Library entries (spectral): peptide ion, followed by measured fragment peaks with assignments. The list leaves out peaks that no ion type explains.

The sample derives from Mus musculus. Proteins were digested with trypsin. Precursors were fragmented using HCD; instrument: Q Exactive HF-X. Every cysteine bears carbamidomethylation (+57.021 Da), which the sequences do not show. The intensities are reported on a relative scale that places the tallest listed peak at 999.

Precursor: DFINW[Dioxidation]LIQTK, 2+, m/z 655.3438
101.071	150	Q immonium
120.081	575	F immonium
129.103	257	y1-H2O
130.087	93	y1-NH3
147.113	136	y1
159.092	71	W immonium
228.134	95	int. IN
235.108	999	a2
248.161	171	y2
263.103	704	b2
333.119	123	int. NW[Dioxidation]
358.212	129	y3-H2O
359.193	156	y3-NH3
376.224	217	y3
446.204	196	int. INW[Dioxidation]
489.305	210	y4
559.287	109	int. INW[Dioxidation]L
602.397	144	y5
820.460	154	y6
917.463	93	y7-NH3
934.499	735	y7
1047.594	184	y8
Probability: 0.90

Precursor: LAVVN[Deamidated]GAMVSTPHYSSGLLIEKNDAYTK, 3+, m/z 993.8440
129.102	137	y1-H2O
147.113	60	y1
157.134	145	a2
171.113	45	int. AV
171.149	167	int. VV-CO
185.129	691	b2
199.144	59	int. VV
244.092	56	int. N[Deamidated]GA
248.160	57	y2
270.181	52	int. AVV
284.197	888	b3
355.270	124	a4
375.133	69	int. N[Deamidated]GAM
383.264	105	b4
482.260	108	y4
626.351	49	b7
711.332	69	y6
839.420	71	y7
919.960	57	y16++
968.490	357	y17++
1019.005	81	y18++
1062.533	276	y19++
1081.545	62	y9
1112.061	207	y20++
1177.596	185	y21++
1213.115	98	y22++
1241.613	151	y23++
1290.610	111	y24-NH3++
1299.122	543	y24++
1299.626	999	y24++ 13C
1340.159	64	y25-NH3++
1348.675	195	y25++
1349.166	365	y25++ 13C
1538.814	52	y14
Probability: 0.99

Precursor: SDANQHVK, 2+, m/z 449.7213
101.071	133	Q immonium
110.072	816	H immonium
129.102	999	y1-H2O
130.087	297	y1-NH3
147.113	559	y1
175.072	413	a2
203.066	769	b2
246.181	230	y2
274.103	102	b3
313.176	83	y5++
348.693	403	y6++
383.242	234	y3
406.205	264	y7++
440.718	97	precursor-H2O++
494.277	107	y4-NH3
625.344	243	y5
653.268	94	b6
679.351	92	y6-NH3
696.379	591	y6
752.332	84	b7
811.399	125	y7
Probability: 0.99

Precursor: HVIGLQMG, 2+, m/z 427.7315
101.071	354	Q immonium
104.053	999	M immonium
110.072	428	H immonium
207.080	517	y2
209.140	239	a2
237.135	375	b2
260.665	114	b5++
332.208	82	b3-H2O
350.220	87	b3
407.240	567	b4
492.330	173	a5
520.324	729	b5
620.391	98	a6
648.382	662	b6
Probability: 0.98